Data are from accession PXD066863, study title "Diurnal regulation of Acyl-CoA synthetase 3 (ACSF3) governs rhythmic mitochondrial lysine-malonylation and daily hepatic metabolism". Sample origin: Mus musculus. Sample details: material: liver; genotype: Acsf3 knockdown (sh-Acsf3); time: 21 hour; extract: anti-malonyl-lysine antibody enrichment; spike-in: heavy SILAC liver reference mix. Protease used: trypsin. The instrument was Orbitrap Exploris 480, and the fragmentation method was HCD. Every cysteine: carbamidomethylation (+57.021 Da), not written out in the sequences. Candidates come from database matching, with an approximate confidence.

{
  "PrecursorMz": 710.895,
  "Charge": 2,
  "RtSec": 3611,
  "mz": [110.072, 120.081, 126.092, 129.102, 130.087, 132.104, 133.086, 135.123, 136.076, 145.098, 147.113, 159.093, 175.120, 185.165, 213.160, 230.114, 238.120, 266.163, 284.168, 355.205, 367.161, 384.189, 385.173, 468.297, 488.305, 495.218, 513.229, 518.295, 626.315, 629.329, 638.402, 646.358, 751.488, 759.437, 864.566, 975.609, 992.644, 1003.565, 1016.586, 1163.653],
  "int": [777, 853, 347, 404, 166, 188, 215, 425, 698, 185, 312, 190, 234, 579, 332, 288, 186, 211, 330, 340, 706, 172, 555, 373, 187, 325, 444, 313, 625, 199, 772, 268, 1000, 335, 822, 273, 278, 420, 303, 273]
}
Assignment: (pyro)-QTATQLLK(mal)LAHK
Conf.: confident, 99%
Modifications: cyclisation to pyroglutamate on the N-terminus and malonylation on K8
Elemental formula: C63H105N17O20
Calculated mass: 1419.7722 Da
Source protein: Large ribosomal subunit protein eL8 (Rpl7a, P12970)
Protein positions: 90-101
Protein's organism: Mus musculus
Observed mass: 1419.775 Da
Order taken from the database: Q1-T4, L7-K8
Matched peaks:
immonium H	110.07
b4-H2O	367.16
b6	626.32
b4	385.17
b5	513.23
y1-H2O	129.10
y4	468.30
y3	355.21
y2	284.17
b5-H2O	495.22
y1	147.11
y2-H2O	266.16
b11-NH3²⁺	629.33
y1-NH3	130.09